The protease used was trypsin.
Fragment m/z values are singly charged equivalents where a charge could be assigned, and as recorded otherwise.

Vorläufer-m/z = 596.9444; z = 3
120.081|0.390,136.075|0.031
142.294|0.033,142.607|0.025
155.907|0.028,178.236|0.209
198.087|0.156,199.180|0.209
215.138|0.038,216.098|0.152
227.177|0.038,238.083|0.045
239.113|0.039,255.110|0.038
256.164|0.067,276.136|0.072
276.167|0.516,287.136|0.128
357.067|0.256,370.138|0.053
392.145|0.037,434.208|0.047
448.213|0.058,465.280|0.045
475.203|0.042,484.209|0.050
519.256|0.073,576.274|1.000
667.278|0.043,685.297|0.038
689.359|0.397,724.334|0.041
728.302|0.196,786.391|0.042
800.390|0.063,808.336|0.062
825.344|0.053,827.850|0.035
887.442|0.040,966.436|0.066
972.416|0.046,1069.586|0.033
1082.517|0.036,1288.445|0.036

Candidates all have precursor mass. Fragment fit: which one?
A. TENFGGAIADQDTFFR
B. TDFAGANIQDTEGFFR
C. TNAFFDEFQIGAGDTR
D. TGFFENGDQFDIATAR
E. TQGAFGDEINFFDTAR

Option C, TNAFFDEFQIGAGDTR.

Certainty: 99%
Marked peaks: 276.167 y2+ +TR, 448.213 y4+ +GD, 519.256 y5+ +A, 576.274 y6+ +G, 689.359 y7+ +I, 216.098 b2+ +TN, 287.136 b3+ +A, 434.208 b4+ +F, 825.344 b7+ +FDE, 972.416 b8+ +F, 800.390 y8-NH3+, 198.087 b2-H2O+, 276.136 internal FQ, 392.145 internal FDE, 120.081 imm F